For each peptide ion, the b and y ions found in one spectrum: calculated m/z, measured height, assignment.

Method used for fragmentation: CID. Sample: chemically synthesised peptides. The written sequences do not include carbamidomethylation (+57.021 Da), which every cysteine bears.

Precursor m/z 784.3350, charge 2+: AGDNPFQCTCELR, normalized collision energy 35
1) 838.355, 1.000 y6
2) 1210.534, 0.780 y9
3) 605.771, 0.670 y9 2+
4) 966.413, 0.590 y7
5) 662.792, 0.380 y10 2+
6) 678.324, 0.350 y5
7) 730.315, 0.260 b7
8) 577.276, 0.250 y4
9) 1113.482, 0.220 y8
10) 358.136, 0.160 b4
11) 288.203, 0.130 y2
12) 557.244, 0.120 y8 2+
13) 1393.551, 0.120 b12
14) 417.246, 0.100 y3
15) 602.257, 0.100 b6
16) 890.346, 0.090 b8
17) 1280.467, 0.090 b11
18) 991.394, 0.080 b9
19) 720.306, 0.050 y11 2+
20) 748.816, 0.050 y12 2+
21) 1151.424, 0.040 b10
22) 455.188, 0.020 b5
23) 483.710, 0.010 y7 2+
24) 1324.577, 0.010 y10

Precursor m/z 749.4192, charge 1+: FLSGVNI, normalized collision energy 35
1) 504.282, 1.000 b5
2) 489.267, 0.340 y5
3) 618.325, 0.210 b6
4) 602.351, 0.090 y6
5) 402.235, 0.060 y4
6) 246.145, 0.030 y2
7) 261.160, 0.030 b2
8) 405.213, 0.030 b4
9) 345.213, 0.020 y3
10) 348.192, 0.020 b3

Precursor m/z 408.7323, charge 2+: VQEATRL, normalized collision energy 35
1) 589.330, 1.000 y5
2) 228.134, 0.420 b2
3) 460.288, 0.190 y4
4) 343.185, 0.150 b6 2+
5) 359.198, 0.130 y6 2+
6) 357.177, 0.100 b3
7) 389.251, 0.050 y3
8) 288.203, 0.020 y2
9) 428.214, 0.020 b4
10) 717.389, 0.020 y6
11) 685.363, 0.010 b6

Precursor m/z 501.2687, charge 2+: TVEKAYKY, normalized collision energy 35
1) 801.414, 1.000 y6
2) 820.456, 0.490 b7
3) 401.211, 0.400 y6 2+
4) 201.123, 0.310 b2
5) 182.081, 0.250 y1
6) 410.732, 0.170 b7 2+
7) 473.239, 0.120 y3
8) 450.745, 0.100 y7 2+
9) 310.176, 0.090 y2
10) 692.361, 0.080 b6
11) 346.684, 0.030 b6 2+
12) 458.261, 0.030 b4
13) 529.298, 0.020 b5

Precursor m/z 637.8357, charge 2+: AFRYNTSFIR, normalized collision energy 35
1) 900.457, 1.000 y7
2) 987.468, 0.640 b8
3) 1100.552, 0.570 b9
4) 737.394, 0.440 y6
5) 623.351, 0.330 y5
6) 840.400, 0.220 b7
7) 522.303, 0.210 y4
8) 375.214, 0.200 b3
9) 435.271, 0.110 y3
10) 602.317, 0.110 y9 2+
11) 528.783, 0.100 y8 2+
12) 753.368, 0.090 b6
13) 652.320, 0.080 b5
14) 219.113, 0.070 b2
15) 288.203, 0.070 y2
16) 538.277, 0.050 b4
17) 494.238, 0.040 b8 2+
18) 450.732, 0.030 y7 2+
19) 1056.558, 0.030 y8
20) 377.188, 0.020 b6 2+
21) 420.704, 0.020 b7 2+
22) 550.780, 0.020 b9 2+

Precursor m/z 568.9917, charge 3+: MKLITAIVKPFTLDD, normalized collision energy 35
1) 728.952, 1.000 b13 2+
2) 786.465, 0.760 b14 2+
3) 787.464, 0.160 y14 2+
4) 249.072, 0.140 y2
5) 559.808, 0.130 y10 2+
6) 672.410, 0.100 b12 2+
7) 499.825, 0.070 b9 2+
8) 707.325, 0.050 y6
9) 386.243, 0.040 b7 2+
10) 435.778, 0.040 b8 2+
11) 486.311, 0.040 b4
12) 548.352, 0.040 b10 2+
13) 621.886, 0.030 b11 2+
14) 658.396, 0.030 b6
15) 771.480, 0.030 b7
16) 870.548, 0.030 b8
17) 467.748, 0.020 y8 2+
18) 587.359, 0.020 b5
19) 835.420, 0.020 y7
20) 934.488, 0.020 y8
21) 362.156, 0.010 y3
22) 463.203, 0.010 y4

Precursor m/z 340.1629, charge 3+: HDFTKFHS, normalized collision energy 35
1) 457.219, 1.000 b7 2+
2) 253.093, 0.530 b2
3) 383.698, 0.310 y6 2+
4) 390.177, 0.250 y3
5) 441.211, 0.160 y7 2+
6) 501.209, 0.130 b4
7) 400.162, 0.110 b3
8) 518.272, 0.110 y4
9) 106.050, 0.100 y1
10) 251.108, 0.080 b4 2+
11) 310.164, 0.060 y5 2+
12) 243.109, 0.050 y2
13) 259.640, 0.050 y4 2+
14) 388.690, 0.040 b6 2+
15) 315.156, 0.030 b5 2+
16) 619.320, 0.020 y5
17) 776.373, 0.020 b6
18) 629.304, 0.010 b5

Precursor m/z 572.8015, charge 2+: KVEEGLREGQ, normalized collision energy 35
1) 917.432, 1.000 y8
2) 1016.501, 0.610 y9
3) 659.347, 0.490 y6
4) 788.390, 0.430 y7
5) 489.242, 0.160 y4
6) 508.754, 0.140 y9 2+
7) 499.767, 0.100 b9 2+
8) 486.256, 0.080 b4
9) 602.326, 0.080 y5
10) 998.527, 0.080 b9
11) 471.256, 0.070 b8 2+
12) 228.171, 0.060 b2
13) 357.213, 0.060 b3
14) 656.361, 0.060 b6
15) 812.462, 0.060 b7
16) 543.277, 0.040 b5
17) 406.735, 0.020 b7 2+
18) 941.505, 0.020 b8
19) 333.140, 0.010 y3

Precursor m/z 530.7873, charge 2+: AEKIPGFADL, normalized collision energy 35
1) 619.309, 1.000 y6
2) 442.266, 0.802 b4
3) 465.234, 0.469 y4
4) 522.256, 0.271 y5
5) 860.488, 0.235 y8
6) 743.409, 0.173 b7
7) 329.182, 0.148 b3
8) 814.446, 0.136 b8
9) 732.393, 0.123 y7
10) 201.087, 0.111 b2
11) 247.129, 0.074 y2
12) 318.166, 0.062 y3
13) 495.269, 0.062 y9 2+
14) 929.473, 0.062 b9
15) 539.319, 0.037 b5
16) 270.163, 0.012 b5 2+
17) 596.340, 0.012 b6

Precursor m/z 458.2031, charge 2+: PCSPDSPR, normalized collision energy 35
1) 658.315, 1.000 y6
2) 258.091, 0.520 b2
3) 359.204, 0.490 y3
4) 571.283, 0.480 y5
5) 557.202, 0.380 b5
6) 345.123, 0.250 b3
7) 818.346, 0.150 y7
8) 409.677, 0.120 y7 2+
9) 442.175, 0.110 b4
10) 272.172, 0.050 y2
11) 175.119, 0.040 y1
12) 474.231, 0.040 y4
13) 329.661, 0.030 y6 2+
14) 286.145, 0.020 y5 2+
15) 644.234, 0.020 b6
16) 741.287, 0.020 b7